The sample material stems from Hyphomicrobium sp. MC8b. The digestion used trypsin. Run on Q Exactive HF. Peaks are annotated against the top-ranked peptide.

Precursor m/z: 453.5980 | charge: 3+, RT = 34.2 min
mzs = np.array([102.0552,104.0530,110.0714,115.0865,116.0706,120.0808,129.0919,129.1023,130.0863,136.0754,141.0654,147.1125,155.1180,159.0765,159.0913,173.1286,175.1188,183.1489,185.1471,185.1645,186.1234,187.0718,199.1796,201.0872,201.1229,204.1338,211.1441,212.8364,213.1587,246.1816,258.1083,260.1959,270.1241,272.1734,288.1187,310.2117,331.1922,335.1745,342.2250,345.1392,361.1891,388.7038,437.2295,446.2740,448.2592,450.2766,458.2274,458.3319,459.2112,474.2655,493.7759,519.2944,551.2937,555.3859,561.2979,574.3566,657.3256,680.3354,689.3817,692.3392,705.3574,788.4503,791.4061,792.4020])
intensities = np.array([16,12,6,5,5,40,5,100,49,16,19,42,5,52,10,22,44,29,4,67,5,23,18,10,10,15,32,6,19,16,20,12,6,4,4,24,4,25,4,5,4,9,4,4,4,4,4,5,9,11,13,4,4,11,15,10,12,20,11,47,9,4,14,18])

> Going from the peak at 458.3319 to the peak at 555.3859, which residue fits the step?
A gap of 97.0540 fits proline (P), residue mass 97.0528.

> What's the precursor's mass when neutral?
(m/z − 1.00728) × 3 = 1357.772 Da.

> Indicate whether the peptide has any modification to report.
No reportable modification.

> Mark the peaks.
[(147.1125, "y1"), (246.1816, "y2"), (173.1286, "y3^2+"), (458.3319, "y4"), (555.3859, "y5"), (187.0718, "b2"), (657.3256, "b6"), (129.1023, "y1-H2O"), (130.0863, "y1-NH3"), (159.0765, "a2"), (310.2117, "int PLV"), (342.2250, "int GRK"), (102.0552, "immonium E"), (120.0808, "immonium F")]

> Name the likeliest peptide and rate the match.
DAGRKEFPLVVK
Match probability: 0.99
Could also be: none close

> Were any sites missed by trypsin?
2 left uncut: after R4 and K5.